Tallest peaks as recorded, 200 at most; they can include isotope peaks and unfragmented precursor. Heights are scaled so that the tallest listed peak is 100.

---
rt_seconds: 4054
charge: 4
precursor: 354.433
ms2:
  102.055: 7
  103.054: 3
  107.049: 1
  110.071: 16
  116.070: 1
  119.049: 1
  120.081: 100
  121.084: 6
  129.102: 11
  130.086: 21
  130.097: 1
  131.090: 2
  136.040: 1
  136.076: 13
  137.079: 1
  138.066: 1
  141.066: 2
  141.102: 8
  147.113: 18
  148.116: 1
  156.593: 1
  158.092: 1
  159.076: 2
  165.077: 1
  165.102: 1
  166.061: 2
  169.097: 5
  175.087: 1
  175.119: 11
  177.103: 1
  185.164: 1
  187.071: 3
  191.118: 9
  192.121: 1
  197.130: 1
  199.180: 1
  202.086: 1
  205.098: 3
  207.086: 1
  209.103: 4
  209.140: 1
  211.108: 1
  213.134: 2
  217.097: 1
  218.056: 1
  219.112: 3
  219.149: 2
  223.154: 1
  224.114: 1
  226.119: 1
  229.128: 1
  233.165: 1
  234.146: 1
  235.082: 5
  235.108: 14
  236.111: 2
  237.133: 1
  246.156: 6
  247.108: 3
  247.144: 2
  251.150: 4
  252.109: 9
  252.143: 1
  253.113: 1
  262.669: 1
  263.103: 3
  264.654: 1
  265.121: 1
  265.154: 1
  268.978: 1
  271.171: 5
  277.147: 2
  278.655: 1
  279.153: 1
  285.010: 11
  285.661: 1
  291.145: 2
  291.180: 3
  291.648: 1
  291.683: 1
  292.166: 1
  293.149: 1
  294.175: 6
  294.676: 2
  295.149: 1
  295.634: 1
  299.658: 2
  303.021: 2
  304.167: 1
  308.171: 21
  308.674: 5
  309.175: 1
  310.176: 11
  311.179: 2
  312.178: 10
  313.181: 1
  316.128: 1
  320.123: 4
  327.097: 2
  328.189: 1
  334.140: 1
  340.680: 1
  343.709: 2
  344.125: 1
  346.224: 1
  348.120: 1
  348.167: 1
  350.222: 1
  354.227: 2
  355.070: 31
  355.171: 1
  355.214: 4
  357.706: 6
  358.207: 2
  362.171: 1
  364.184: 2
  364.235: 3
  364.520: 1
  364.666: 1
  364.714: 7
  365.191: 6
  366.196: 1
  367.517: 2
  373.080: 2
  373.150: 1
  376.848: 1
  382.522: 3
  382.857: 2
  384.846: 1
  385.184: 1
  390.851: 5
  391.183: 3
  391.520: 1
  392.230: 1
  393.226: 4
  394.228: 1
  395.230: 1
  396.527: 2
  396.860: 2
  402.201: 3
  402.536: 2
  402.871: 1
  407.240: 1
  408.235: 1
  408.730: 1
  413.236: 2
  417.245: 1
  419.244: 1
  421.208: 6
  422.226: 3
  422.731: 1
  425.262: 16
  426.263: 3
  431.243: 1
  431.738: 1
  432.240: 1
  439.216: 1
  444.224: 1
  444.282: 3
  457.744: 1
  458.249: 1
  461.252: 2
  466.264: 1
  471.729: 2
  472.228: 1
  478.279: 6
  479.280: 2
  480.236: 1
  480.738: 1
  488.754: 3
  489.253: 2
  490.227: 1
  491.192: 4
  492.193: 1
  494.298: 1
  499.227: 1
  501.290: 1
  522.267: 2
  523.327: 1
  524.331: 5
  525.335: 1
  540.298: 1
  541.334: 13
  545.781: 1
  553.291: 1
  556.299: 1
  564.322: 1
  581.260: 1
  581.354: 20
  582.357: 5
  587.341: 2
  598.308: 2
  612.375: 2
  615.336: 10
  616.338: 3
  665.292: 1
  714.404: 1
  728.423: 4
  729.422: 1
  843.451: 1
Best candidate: NHLLHVFDEYK
ID confidence: 0.99
Chemical formula: C66H95N17O18
Theoretical neutral mass: 1413.7041 Da
Share of listed intensity explained: 50%
Bonds covered: 9 of 10
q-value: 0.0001
Neutral mass: 1413.703 Da
Order taken from the database: N1-H2
Fragment matches: y1 at 147.113 | y2 at 310.176 | y3 at 439.216 | b2 at 252.109 | b3 at 365.191 | b4 at 478.279 | b5 at 615.336 | b5^2 at 308.171 | b6 at 714.404 | b6^2 at 357.706 | b7^2 at 431.243 | b8^2 at 488.754 | y1-18 at 129.102 | y1-17 at 130.086 | y2-18 at 292.166 | y2-17 at 293.149 | y3-18 at 421.208 | y3-18^2 at 211.108 | b2-17 at 235.082 | b3-17 at 348.167 | b4-17 at 461.252 | b5-17 at 598.308 | b5-17^2 at 299.658 | b8-17^2 at 480.236 | a2 at 224.114 | a5 at 587.341 | internal HV-28 at 209.140 | internal VF-28 at 219.149 | internal HL-28 at 223.154 | internal FD-28 at 235.108 | internal HV at 237.133 | internal VF at 247.144 | internal HL at 251.150 | internal FD at 263.103 | internal LHV at 350.222 | internal VFD at 362.171 | internal HLL at 364.235 | internal HVFD at 499.227 | internal HLLH at 501.290 | E immonium at 102.055 | H immonium at 110.071 | F immonium at 120.081 | Y immonium at 136.076 | F immonium+i at 121.084 | y1-17+i at 131.090 | Y immonium+i at 137.079 | y1+i at 148.116 | internal FD-28+i at 236.111 | b2+i at 253.113 | b5^2+i at 308.674 | b5^2+2i at 309.175 | y2+i at 311.179 | b6^2+i at 358.207 | b3+i at 366.196 | b4+i at 479.280 | b8-17^2+i at 480.738 | b8^2+i at 489.253 | b5+i at 616.338

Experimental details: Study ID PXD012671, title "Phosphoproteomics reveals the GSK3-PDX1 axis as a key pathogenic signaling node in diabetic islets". The study covers Homo sapiens and Mus musculus. Sample details: material: pancreatic islets. Protein digestion was performed with trypsin. The spectra come from Q Exactive, and fragmentation was by HCD.